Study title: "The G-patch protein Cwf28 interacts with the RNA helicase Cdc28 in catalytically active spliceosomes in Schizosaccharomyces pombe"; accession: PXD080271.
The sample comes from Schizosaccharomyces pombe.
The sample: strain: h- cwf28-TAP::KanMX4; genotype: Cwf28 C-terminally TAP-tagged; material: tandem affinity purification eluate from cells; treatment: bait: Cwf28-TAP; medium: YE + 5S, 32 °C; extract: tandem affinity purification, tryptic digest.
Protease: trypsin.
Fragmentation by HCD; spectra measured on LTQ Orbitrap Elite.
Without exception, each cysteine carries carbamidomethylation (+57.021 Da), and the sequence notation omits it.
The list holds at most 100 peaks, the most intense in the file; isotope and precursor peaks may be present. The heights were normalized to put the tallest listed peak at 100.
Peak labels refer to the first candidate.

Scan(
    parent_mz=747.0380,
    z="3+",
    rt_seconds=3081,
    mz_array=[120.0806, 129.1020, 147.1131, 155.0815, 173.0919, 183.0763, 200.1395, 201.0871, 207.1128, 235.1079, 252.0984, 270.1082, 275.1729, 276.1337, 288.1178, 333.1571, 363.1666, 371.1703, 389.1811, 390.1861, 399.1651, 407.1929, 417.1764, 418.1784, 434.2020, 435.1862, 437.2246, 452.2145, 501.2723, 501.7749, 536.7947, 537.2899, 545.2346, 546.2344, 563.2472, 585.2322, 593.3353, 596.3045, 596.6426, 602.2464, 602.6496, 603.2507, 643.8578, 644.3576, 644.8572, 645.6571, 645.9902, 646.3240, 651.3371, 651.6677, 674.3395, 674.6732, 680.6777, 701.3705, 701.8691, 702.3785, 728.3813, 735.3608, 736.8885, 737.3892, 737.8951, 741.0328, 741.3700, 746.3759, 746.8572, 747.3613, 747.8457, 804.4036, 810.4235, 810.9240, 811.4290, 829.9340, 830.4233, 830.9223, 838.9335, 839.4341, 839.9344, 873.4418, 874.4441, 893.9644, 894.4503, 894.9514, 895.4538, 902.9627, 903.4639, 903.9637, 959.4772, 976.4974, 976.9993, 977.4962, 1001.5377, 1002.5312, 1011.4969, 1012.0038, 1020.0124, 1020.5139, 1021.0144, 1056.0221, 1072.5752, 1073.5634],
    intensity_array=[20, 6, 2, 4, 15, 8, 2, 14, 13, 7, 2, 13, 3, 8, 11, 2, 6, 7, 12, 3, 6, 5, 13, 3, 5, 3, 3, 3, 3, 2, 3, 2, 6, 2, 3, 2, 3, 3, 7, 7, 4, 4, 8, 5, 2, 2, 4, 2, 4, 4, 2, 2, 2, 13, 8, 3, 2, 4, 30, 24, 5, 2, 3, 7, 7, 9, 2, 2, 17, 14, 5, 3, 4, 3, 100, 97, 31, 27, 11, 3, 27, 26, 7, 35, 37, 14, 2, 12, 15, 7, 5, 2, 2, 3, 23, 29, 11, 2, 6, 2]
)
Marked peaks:
147.11  y1 +K
275.17  y2 +Q
873.44  y8
437.22  y8^2
1001.54  y9 +K
501.27  y9^2
1072.58  y10 +A
536.79  y10^2
593.34  y11^2 +L
643.86  y12^2 +T
701.37  y13^2 +D
736.89  y14^2 +A
810.42  y15^2 +F
838.93  y16^2 +G
902.96  y17^2 +Q
976.50  y18^2 +F
651.34  y18^3
1020.01  y19^2 +S
201.09  b2 +EA
288.12  b3 +S
435.19  b4 +F
563.25  b5 +Q
129.10  y1-H2O
728.38  y14-NH3^2
829.93  y16-H2O^2
830.42  y16-NH3^2
893.96  y17-H2O^2
894.45  y17-NH3^2
1011.50  y19-NH3^2
183.08  b2-H2O
270.11  b3-H2O
417.18  b4-H2O
545.23  b5-H2O
173.09  a2
407.19  a4
741.03  precursor-H2O^3
741.37  precursor-NH3^3
200.14  AK internal
207.11  SF-CO internal
235.11  SF internal
276.13  FQ internal
333.16  FQG internal
363.17  SFQ internal
434.20  ASFQ internal
120.08  immonium F
418.18  b4-H2O 13C
501.77  y9^2 13C
546.23  b5-H2O 13C
644.36  y12^2 13C
644.86  y12^2 13C2
651.67  y18^3 13C
701.87  y13^2 13C
737.39  y14^2 13C
737.90  y14^2 13C2
810.92  y15^2 13C
811.43  y15^2 13C2
830.92  y16-NH3^2 13C
839.43  y16^2 13C
839.93  y16^2 13C2
874.44  y8 13C
894.95  y17-NH3^2 13C
895.45  y17-NH3^2 13C2
903.46  y17^2 13C
903.96  y17^2 13C2
977.00  y18^2 13C
977.50  y18^2 13C2
1012.00  y19-NH3^2 13C
1020.51  y19^2 13C
1021.01  y19^2 13C2
Likeliest peptide: EASFQGFADTLAKPNTSAQQK
Estimated confidence: very high
Formula: C97H151N27O34
Calculated mass: 2238.0917 Da
Error: +0.2 ppm
Bonds covered: 14 of 20
Protein: Pre-mRNA-splicing factor cwf24 (cwf24, Q9P6R8)
Protein positions: 344-364
Precursor neutral mass: 2238.092 Da
Order not fixed by the main ion series: E1-A2, P14-Q19